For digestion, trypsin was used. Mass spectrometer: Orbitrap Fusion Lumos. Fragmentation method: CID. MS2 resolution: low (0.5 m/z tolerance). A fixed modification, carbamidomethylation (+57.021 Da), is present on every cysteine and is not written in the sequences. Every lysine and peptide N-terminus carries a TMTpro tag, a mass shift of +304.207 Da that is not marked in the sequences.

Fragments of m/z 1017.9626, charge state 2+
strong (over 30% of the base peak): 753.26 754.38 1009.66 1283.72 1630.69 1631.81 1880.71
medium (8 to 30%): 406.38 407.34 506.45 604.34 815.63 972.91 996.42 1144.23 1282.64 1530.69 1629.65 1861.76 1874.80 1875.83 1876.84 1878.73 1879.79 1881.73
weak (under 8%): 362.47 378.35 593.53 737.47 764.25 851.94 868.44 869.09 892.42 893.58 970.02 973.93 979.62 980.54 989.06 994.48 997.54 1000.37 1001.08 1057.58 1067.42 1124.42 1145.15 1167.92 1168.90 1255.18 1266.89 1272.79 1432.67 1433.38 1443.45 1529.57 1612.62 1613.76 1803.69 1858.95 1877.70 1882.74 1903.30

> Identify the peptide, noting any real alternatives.
TPTCQSSTDCSPYAR - confident

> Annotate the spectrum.
753.26 [y6], 406.38 [b1], 1282.64 [b9], 1629.65 [y14], 815.63 [y14^2+], 506.45 [y4], 604.34 [b3], 407.34 [b1 M+1], 892.42 [b5], 979.62 [b6], 593.53 [y5], 764.25 [b4], 1529.57 [b11], 893.58 [b5 M+1], 980.54 [b6 M+1], 868.44 [y7], 1613.76 [y14-17 M+1], 378.35 [a1], 1612.62 [y14-17]